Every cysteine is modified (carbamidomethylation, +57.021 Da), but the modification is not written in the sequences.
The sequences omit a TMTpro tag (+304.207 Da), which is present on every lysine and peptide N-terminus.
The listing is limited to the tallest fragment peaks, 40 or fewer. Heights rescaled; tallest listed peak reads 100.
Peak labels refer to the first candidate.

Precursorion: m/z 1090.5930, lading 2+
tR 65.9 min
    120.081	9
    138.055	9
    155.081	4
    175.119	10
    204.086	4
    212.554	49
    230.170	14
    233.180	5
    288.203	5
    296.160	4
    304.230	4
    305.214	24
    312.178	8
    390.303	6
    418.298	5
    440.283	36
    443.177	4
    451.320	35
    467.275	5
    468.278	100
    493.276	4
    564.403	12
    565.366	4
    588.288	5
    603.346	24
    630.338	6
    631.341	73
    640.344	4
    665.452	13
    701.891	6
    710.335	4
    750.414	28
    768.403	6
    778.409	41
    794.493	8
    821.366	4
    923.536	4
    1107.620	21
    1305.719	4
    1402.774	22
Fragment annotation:
- y1, 451.320
- y2, 564.403
- y3, 665.452
- y4, 794.493
- y5, 923.536
- y7, 1107.620
- y9, 1305.719
- y10, 1402.774
- y10^2, 701.891
- b1, 468.278
- b2, 631.341
- b3, 778.409
- a1, 440.283
- a2, 603.346
- a3, 750.414
- int. PPT, 296.160
- int. PSEE, 443.177
- immonium F, 120.081
- tag ion, 305.214
Matches:
- YYFPPTPSEETLK (confidence 99%)
Formula: C91[13C]14H156N16[15N]4O29; Precursor error: +0.7 ppm; Bond coverage: 10 of 12; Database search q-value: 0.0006; Residues whose order the peaks leave open: P5-T6, P7-S8

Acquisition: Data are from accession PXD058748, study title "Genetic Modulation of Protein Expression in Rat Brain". Source species: Rattus norvegicus. Experimental condition: material: whole brain. Digestion was done with trypsin. Instrument: Orbitrap Fusion (fragmentation by HCD).